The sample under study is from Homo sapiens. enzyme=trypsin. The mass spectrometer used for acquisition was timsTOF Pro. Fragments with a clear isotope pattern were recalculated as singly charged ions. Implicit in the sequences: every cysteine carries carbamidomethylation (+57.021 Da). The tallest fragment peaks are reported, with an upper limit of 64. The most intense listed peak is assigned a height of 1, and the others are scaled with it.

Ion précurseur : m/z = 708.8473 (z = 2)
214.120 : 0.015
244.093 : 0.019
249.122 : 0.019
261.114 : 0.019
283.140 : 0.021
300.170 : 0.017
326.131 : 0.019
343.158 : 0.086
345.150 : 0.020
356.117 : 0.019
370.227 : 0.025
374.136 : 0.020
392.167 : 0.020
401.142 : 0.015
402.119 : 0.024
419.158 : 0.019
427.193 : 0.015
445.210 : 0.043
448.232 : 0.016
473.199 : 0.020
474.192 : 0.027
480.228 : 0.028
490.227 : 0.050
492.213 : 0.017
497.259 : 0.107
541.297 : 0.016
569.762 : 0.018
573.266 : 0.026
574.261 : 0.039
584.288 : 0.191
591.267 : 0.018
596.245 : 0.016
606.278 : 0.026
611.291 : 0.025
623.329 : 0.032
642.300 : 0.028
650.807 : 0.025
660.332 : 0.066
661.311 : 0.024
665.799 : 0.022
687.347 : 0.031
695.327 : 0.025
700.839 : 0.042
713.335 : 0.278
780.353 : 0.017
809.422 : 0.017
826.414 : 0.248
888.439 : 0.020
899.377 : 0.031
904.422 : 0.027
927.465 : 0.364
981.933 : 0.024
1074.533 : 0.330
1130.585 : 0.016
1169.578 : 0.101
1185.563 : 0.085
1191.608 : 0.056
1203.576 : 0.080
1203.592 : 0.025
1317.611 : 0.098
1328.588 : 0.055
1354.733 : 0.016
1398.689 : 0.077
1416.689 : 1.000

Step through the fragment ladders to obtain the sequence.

Neutral mass 1415.680 Da (precursor m/z 708.8473, 2+).

y ions read from the C-terminal end; the starting point is water plus a proton (19.018):
y ion 497.259: +478.241 = a gap (residues unknown)
y ion 584.288: +87.029 = S
y ion 713.335: +129.047 = E
y ion 826.414: +113.079 = L/I
y ion 927.465: +101.051 = T
y ion 1074.533: +147.068 = F
y ion 1203.576: +129.043 = E
y ion 1317.611: +114.035 = N
Step from the last y ion to MH+: 99.08 = V

Beginning at a proton (1.007), read the b ions from the N-terminus:
b2 214.120: +213.113 = maybe G + R, or N + V; order not shown
b3 343.158: +129.038 = E
b4 490.227: +147.069 = F
b5 591.267: +101.040 = T

From these steps alone: VNEFTLES{478.241}. Each L may be isoleucine.

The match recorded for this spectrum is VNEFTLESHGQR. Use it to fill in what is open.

The gap of 478.241 is HGQR, calculated 478.240.
Total: 1415.679 Da calculated, 1415.680 Da from the precursor.

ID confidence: almost certain, 99%
Peak annotations: 497.259 (y4), 584.288 (y5), 713.335 (y6), 826.414 (y7), 927.465 (y8), 1074.533 (y9), 1203.576 (y10), 1317.611 (y11), 214.120 (b2), 343.158 (b3), 490.227 (b4), 591.267 (b5), 480.228 (y4-17), 695.327 (y6-18), 1185.563 (y10-18), 650.807 (y11-17^2), 326.131 (b3-17), 473.199 (b4-17), 573.266 (b5-18), 574.261 (b5-17), 687.347 (b6-17), 1416.689 (prec), 244.093 (internal-NE), 249.122 (internal-FT)